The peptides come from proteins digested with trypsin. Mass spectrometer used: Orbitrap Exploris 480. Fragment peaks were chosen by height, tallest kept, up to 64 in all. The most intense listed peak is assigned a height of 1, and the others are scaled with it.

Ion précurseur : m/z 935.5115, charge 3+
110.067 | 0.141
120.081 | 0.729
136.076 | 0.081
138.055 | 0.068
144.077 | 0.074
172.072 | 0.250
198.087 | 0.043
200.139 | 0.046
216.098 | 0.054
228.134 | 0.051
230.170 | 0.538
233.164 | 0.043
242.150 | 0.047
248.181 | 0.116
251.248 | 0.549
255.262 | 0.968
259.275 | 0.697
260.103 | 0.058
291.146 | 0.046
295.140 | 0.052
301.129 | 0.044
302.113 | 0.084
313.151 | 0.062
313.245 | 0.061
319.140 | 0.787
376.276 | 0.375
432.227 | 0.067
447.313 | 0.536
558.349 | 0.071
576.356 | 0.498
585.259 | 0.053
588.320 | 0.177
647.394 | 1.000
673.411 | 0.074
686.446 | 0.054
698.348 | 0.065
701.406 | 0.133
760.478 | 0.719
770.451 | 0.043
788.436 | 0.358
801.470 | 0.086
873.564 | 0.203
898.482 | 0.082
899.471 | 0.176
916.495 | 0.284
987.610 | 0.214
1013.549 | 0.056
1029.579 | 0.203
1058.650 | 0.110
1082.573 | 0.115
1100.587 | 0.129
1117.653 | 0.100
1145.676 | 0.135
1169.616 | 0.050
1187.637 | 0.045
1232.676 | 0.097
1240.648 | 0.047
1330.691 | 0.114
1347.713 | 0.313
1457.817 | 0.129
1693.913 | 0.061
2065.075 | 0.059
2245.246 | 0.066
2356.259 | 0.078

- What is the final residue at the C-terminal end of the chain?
  The residue is lysine (K).

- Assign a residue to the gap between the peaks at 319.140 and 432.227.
  The gap comes to 113.087. The residue that fits is leucine or isoleucine (L/I), residue mass 113.084.

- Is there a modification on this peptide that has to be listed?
  Yes, it is modified: a TMT 6/10/11-plex tag on K8 and a TMT 6/10/11-plex tag on K22.

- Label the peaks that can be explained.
  376.276 = y1, 447.313 = y2, 576.356 = y3, 647.394 = y4, 760.478 = y5, 873.564 = y6, 987.610 = y7, 1058.650 = y8, 1145.676 = y9, 1457.817 = y12, 2245.246 = y17, 172.072 = b2, 319.140 = b3, 432.227 = b4, 1117.653 = b8, 1232.676 = b9, 1347.713 = b10, 558.349 = y3-H2O, 2356.259 = y18-NH3, 301.129 = b3-H2O, 302.113 = b3-NH3, 1330.691 = b10-NH3, 144.077 = a2, 291.146 = a3, 198.087 = internal QS-H2O, 200.139 = internal NL-CO, 216.098 = internal QS, 228.134 = internal NL, 242.150 = internal IQ, 295.140 = internal PSQ-H2O, 313.151 = internal PSQ, 588.320 = internal K[TMT6plex]DD, 673.411 = internal SLK[TMT6plex]D, 686.446 = internal QSLK[TMT6plex], 701.406 = internal LK[TMT6plex]DD, 120.081 = F immonium, 230.170 = intact tag

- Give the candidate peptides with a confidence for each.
  NGFIQSLK[TMT6plex]DDPSQSANLLAEAK[TMT6plex] [0.99]

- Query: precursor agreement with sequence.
  Expected m/z 935.5113; deviation +0.2 ppm.

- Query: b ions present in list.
  b2, b3, b4, b8, b9 and b10.